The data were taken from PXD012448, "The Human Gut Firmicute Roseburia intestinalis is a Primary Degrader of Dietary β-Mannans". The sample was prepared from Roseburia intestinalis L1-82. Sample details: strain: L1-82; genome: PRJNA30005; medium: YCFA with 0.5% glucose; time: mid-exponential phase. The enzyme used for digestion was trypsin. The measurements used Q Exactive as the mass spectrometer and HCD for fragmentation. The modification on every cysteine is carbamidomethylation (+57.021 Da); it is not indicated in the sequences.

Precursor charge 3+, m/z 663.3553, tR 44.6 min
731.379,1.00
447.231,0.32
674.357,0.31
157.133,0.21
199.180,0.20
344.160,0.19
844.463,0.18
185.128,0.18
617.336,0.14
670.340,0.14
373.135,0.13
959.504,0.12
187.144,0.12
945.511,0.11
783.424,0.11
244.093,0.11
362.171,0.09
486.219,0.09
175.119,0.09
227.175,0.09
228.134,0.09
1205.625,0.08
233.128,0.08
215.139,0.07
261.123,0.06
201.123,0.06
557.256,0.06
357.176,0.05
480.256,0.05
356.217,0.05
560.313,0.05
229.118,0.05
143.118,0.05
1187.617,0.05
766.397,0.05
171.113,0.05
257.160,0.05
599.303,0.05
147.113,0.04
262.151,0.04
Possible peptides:
1. AIINEELPYTIGGGIGQSR (99%)
Mods: none; Calculated mass: 1987.0375 Da; Error: +3.3 ppm; Share of listed intensity explained: 90%; Cleavages seen: 12 of 18; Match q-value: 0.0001; Measured neutral mass: 1987.044 Da; Residues whose order the peaks leave open: A1-I2, I3-E6, P8-Y9, G16-Q17
Peak labels:
mz,ion
143.118,internal-IG-CO
157.133,a2
171.113,internal-IG
175.119,y1
185.128,b2
187.144,internal-TI-CO
199.180,internal-II-CO
215.139,internal-TI
227.175,internal-II
228.134,internal-IN
233.128,internal-PY-CO
244.093,internal-NE
261.123,internal-PY
262.151,y2
344.160,internal-PYT-H2O
357.176,internal-INE
362.171,internal-PYT
373.135,internal-NEE
447.231,y4
486.219,internal-INEE
560.313,y5
617.336,y6
670.340,b6
674.357,y7
731.379,y8
766.397,b7-NH3
783.424,b7
844.463,y9
945.511,y10
1187.617,y12-H2O
1205.625,y12